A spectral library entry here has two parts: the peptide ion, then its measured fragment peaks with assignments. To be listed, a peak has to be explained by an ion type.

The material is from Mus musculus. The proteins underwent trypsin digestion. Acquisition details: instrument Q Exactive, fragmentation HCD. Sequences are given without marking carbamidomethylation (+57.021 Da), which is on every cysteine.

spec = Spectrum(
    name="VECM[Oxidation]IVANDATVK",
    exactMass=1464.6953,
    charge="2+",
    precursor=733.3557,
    peaks={129.10: (36, "y1-H2O"), 130.09: (13, "y1-NH3"), 133.04: (31, "Imm-C(cam)"), 147.11: (25, "y1"), 201.12: (33, "a2"), 229.12: (22, "b2"), 246.18: (13, "y2"), 308.07: (40, "int. CM[Oxidation]"), 347.23: (10, "y3"), 389.15: (21, "b3"), 418.27: (22, "y4"), 421.16: (26, "int. CM[Oxidation]I"), 533.29: (12, "y5"), 536.18: (26, "b4"), 619.30: (13, "y11 2+"), 647.33: (20, "y6"), 649.27: (9, "b5"), 701.35: (13, "precursor-CH4SO 2+"), 718.37: (89, "y7"), 817.44: (100, "y8"), 930.52: (57, "y9"), 1013.56: (19, "y10-CH4SO")}
)
Probability: 0.99